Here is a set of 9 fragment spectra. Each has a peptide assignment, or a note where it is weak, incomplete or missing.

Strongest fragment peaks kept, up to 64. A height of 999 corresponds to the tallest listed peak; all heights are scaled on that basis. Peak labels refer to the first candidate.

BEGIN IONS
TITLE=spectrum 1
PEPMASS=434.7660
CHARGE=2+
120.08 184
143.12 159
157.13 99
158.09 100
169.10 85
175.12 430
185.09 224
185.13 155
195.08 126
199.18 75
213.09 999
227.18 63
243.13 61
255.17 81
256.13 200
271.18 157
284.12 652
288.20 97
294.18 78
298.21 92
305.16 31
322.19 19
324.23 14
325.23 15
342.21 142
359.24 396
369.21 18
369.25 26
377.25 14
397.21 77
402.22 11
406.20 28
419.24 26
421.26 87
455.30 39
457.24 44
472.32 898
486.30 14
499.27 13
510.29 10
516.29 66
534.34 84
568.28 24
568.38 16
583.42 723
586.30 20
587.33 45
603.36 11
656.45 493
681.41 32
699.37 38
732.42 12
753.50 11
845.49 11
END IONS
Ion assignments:
b2 213.09
y4 472.32
b3 284.12
y6 656.45
y1 175.12
y3 359.24
a2 185.09
a3 256.13
y2-NH3 271.18
internal AL 185.13
y3-NH3 342.21
b2-H2O 195.08
y1-NH3 158.09
internal AL-CO 157.13
y2 288.20
internal ALI 298.21
internal PA 169.10
b4 397.21
internal LI-CO 199.18
internal LI 227.18
y4-NH3 455.30
internal ALIA 369.25
a4 369.21
y5-NH3 568.38
y7++ 377.25
y7 753.50
Candidate peptides:
  (fo)-SPALIALR (confidence 0.85)

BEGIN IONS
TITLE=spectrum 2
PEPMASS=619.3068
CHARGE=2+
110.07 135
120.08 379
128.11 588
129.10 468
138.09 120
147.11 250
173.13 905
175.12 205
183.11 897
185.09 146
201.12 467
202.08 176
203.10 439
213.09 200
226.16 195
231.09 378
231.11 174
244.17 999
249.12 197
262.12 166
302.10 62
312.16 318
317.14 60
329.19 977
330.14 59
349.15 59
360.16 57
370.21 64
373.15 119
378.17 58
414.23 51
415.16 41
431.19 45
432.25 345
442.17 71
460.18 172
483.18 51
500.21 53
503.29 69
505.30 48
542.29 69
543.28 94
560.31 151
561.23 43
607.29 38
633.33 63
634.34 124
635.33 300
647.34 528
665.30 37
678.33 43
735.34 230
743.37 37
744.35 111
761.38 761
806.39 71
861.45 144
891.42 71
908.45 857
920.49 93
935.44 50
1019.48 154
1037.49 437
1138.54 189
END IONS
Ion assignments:
y2 244.17
a2 173.13
b2-H2O 183.11
y8 908.45
y7 761.38
y6 647.34
y1-H2O 129.10
b2 201.12
y9 1037.49
F immonium 120.08
y4 432.25
b3-H2O 312.16
y1 147.11
y2-H2O 226.16
y10 1138.54
internal NS 202.08
internal FN 262.12
y9-H2O 1019.48
y5 560.31
internal SP 185.09
y7-NH3 744.35
y5-NH3 543.28
y8-NH3 891.42
y5-H2O 542.29
internal SQT 317.14
internal FNS 349.15
internal TEF 378.17
internal TEF-H2O 360.16
y4-H2O 414.23
internal NSQT 431.19
y7-H2O 743.37
Candidate peptides:
  VTEFNSQTSPK (confidence 0.99)

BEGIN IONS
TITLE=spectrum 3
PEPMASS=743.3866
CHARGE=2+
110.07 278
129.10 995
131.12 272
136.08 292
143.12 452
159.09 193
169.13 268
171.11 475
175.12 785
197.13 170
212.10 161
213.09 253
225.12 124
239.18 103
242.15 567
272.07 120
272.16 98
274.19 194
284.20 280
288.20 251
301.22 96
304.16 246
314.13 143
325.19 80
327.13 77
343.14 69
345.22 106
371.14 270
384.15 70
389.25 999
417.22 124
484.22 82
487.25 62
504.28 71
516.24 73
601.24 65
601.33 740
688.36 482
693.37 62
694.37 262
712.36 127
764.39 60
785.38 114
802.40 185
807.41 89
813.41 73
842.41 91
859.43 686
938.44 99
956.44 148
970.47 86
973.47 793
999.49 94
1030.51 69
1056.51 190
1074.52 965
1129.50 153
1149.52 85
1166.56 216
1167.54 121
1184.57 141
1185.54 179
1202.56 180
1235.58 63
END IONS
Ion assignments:
y3 389.25
y10 1074.52
y9 973.47
y1 175.12
y5 601.33
y8 859.43
internal LQ 242.15
y6 688.36
b2 171.11
a2 143.12
b3 284.20
internal PD 213.09
y2 288.20
y10-H2O 1056.51
y7 802.40
y11-NH3 1185.54
y9-NH3 956.44
internal PDT 314.13
y11-H2O 1184.57
y7-NH3 785.38
y4 504.28
y4-NH3 487.25
Candidate peptides:
  GLLQTNGNSPDTLR (confidence 0.99)

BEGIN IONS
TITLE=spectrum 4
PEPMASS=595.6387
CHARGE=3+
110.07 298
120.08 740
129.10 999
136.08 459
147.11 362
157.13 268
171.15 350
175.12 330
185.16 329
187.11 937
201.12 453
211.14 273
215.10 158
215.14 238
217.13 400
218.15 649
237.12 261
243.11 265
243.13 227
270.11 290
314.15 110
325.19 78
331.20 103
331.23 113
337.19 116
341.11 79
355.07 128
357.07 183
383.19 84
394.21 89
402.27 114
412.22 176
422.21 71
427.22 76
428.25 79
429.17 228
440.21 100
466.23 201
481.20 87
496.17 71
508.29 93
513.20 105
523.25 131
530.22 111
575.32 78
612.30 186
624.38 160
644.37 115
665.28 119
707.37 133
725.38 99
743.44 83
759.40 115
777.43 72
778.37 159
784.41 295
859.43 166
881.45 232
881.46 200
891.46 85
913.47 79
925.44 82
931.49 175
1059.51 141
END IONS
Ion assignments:
y2 218.15
y2-NH3 201.12
b3 270.11
internal DNQA 429.17
b7 612.30
a5 412.22
y9 931.49
b8-H2O 707.37
b6-H2O 523.25
y7 759.40
y6 644.37
y4 402.27
y3 331.23
internal NQA 314.15
b5 440.21
b8 725.38
internal PDGL 383.19
b10 925.44
y9-H2O 913.47
b5-H2O 422.21
Candidate peptides:
  GPDGLTALEATDNQAIKA (confidence 0.99)

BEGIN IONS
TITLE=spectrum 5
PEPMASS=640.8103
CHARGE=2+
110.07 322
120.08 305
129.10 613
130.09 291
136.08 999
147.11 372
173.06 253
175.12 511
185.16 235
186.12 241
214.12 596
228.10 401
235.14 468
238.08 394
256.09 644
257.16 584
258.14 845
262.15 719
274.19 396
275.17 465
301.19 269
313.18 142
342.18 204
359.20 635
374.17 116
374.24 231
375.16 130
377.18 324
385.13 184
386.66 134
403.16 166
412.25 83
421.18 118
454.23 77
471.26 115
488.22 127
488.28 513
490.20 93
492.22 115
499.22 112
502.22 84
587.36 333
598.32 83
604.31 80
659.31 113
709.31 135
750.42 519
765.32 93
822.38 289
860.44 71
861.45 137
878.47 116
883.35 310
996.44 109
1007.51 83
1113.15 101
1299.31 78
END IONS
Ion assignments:
Y immonium 136.08
y2-NH3 258.14
b3-H2O 256.09
y1-H2O 129.10
y2-H2O 257.16
y6 750.42
y4 488.28
y2 275.17
y1 147.11
y5 587.36
internal YVN 377.18
y1-NH3 130.09
b2 173.06
y3 374.24
internal NVQ 342.18
b4-H2O 385.13
internal VNV 313.18
y7-NH3 861.45
y7 878.47
y4-NH3 471.26
y8 1007.51
Candidate peptides:
  DGTEQYVNVQK (confidence 0.99)

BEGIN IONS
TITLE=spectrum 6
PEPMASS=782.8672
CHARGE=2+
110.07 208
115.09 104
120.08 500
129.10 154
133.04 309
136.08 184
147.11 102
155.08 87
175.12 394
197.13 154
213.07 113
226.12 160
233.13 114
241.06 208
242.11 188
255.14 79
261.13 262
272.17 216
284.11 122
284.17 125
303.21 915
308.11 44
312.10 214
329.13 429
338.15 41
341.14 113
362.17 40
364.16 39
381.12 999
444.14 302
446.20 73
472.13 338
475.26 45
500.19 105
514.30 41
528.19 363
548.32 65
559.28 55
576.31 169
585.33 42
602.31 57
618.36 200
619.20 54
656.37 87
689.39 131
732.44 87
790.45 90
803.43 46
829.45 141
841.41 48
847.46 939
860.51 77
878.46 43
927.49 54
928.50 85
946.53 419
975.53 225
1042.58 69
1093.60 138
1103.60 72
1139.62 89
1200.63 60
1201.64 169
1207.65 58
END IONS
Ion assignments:
y8 847.46
y2 303.21
F immonium 120.08
internal PAC(cam) 329.13
y9 946.53
y1 175.12
b4 472.13
C(cam) immonium 133.04
a4 444.14
b3 312.10
b2 241.06
y5 576.31
y8-H2O 829.45
y10 1093.60
y6 689.39
a3 284.11
a2 213.07
y7 790.45
y5-NH3 559.28
b5 619.20
y4 475.26
internal C(cam)F 308.11
Candidate peptides:
  C(pyrocam)PAC(cam)FVGTITGDKR (confidence 0.75)

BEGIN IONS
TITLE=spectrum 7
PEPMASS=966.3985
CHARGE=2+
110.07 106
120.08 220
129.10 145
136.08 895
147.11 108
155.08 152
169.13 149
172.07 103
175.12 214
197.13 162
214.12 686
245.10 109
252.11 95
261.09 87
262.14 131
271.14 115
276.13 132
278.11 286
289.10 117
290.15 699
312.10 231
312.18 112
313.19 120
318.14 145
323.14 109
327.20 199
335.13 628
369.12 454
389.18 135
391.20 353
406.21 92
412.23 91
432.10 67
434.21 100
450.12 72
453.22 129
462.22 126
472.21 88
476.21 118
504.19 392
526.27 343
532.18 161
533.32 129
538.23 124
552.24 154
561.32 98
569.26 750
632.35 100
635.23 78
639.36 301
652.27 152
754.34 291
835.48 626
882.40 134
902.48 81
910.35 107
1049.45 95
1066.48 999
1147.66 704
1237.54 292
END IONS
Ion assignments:
y9 1066.48
Y immonium 136.08
y4 569.26
internal YGN 335.13
b4 369.12
a5 504.19
y11 1237.54
y6 754.34
b3 312.10
y1 175.12
b5 532.18
y4-NH3 552.24
internal PGYYGN 652.27
internal PGY 318.14
y7 882.40
internal PGYYG 538.23
y8-H2O++ 476.21
y2 312.18
H immonium 110.07
y9-NH3 1049.45
y3 472.21
Candidate peptides:
  C(pyrocam)APGYYGNPSQGQPC(cam)HR (confidence 0.70)

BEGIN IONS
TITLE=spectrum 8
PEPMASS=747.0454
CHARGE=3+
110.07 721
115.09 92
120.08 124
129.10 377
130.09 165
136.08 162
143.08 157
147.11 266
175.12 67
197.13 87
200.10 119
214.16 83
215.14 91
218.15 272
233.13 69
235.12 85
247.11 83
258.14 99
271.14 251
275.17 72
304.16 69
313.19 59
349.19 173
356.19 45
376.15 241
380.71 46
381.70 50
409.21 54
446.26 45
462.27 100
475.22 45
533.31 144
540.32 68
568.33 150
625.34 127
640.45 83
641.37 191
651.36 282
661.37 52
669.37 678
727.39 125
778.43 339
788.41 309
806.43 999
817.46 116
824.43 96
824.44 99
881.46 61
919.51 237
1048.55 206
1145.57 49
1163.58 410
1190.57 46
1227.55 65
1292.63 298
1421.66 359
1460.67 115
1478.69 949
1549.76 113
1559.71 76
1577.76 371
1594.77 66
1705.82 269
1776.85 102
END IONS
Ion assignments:
b8 806.43
b14 1478.69
H immonium 110.07
b7 669.37
b11 1163.58
y1-H2O 129.10
b15 1577.76
b13 1421.66
a8 778.43
b8-H2O 788.41
b12 1292.63
b7-H2O 651.36
y2 218.15
b16 1705.82
y1 147.11
b9 919.51
b10 1048.55
a7 641.37
y3 349.19
y1-NH3 130.09
b6 568.33
y5 533.31
b2-NH3++ 120.08
internal QA 200.10
y8 817.46
b14-H2O 1460.67
a15 1549.76
b17 1776.85
y4 462.27
a6 540.32
internal QAL 313.19
y6 661.37
b11-H2O 1145.57
y11 1190.57
internal GVQA 356.19
Candidate peptides:
  RVGPSATHLEDEEGVQALMAK isolated at M+1 (confidence 0.99)

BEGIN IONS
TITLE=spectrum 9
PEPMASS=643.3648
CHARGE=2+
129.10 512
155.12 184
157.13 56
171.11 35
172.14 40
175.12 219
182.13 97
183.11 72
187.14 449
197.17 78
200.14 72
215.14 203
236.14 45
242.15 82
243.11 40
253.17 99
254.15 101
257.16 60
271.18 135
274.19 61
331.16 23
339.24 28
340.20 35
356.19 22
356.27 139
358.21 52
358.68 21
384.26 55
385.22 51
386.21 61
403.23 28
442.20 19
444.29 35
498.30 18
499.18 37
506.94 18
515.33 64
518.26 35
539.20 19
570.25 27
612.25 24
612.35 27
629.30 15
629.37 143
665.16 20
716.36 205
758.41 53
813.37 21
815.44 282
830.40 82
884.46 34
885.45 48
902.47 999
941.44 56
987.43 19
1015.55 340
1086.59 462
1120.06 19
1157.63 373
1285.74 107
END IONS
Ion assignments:
y8 902.47
y10 1086.59
y11 1157.63
y9 1015.55
y1 175.12
a4 356.27
b3 271.18
b3-NH3 254.15
b3-H2O 253.17
b2-H2O 182.13
internal IQ 242.15
b2-NH3 183.11
b2 200.14
y2 274.19
y2-NH3 257.16
b4 384.26
a2 172.14
y8-H2O 884.46
Candidate peptides:
  KAAIQSQLDGVR (confidence 0.95)

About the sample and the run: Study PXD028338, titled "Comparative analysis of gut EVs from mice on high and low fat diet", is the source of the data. Species of origin: Mus musculus. Small intestine cultured overnight in EV-depleted RPMI; EVs isolated from the conditioned medium by differential ultracentrifugation and sucrose cushion; FASP trypsin digestion; nano-LC C18 Orbitrap positive-mode data-dependent top-15 HCD MS/MS. The sample: material: small intestine-derived extracellular vesicles; treatment: high-fat diet; extract: ultracentrifugation and sucrose cushion EV pellet. Peptides were generated by digestion with trypsin. The spectra were recorded on Q Exactive HF.